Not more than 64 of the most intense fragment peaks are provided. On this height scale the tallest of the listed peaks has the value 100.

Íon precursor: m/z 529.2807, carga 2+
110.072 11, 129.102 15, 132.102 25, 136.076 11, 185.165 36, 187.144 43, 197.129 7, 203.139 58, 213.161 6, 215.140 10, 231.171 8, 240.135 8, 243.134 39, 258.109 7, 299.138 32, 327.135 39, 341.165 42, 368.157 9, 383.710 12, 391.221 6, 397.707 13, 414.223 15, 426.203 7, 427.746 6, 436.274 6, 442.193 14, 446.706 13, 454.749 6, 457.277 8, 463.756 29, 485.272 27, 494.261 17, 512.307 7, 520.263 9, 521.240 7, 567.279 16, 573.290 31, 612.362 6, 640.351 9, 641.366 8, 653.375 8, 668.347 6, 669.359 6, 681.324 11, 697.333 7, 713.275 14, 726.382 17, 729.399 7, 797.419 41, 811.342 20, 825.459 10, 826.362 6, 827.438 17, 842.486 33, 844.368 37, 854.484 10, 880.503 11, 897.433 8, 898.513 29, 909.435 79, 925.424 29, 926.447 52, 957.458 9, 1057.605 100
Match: KEQVPSGAEL - 99%
Modified residues: none | Precursor error: +1.6 ppm | Explained intensity: 25% | Bond coverage: 5 of 9 | Protein match: LIM domain only protein 7 (LMO7, Q8WWI1) | Location: 1456-1465 | Species: Homo sapiens | Stretches of unproven order: K1-V4, P5-S6
Peak assignments:
y1 132.102
b2-H2O 240.135
y2-H2O 243.134
internal-GAE 258.109
internal-PSGAE 442.193
a4 457.277
b4 485.272
y6 573.290
a6 641.366
b6 669.359
b7 726.382
b8 797.419
b9-NH3 909.435

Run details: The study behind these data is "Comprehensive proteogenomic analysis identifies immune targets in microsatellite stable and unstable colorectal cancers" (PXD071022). The sample analysed here came from Homo sapiens. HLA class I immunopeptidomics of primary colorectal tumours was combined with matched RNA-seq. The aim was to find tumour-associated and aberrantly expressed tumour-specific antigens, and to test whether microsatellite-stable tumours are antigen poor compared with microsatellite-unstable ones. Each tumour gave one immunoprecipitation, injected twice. Conditions of this sample: material: primary tumor tissue (colon); clinical group: colorectal adenocarcinoma; extract: HLA class I peptides (W6/32 immunoprecipitation). These peptides were analyzed without prior protease digestion. Note that the instrument was Orbitrap Ascend.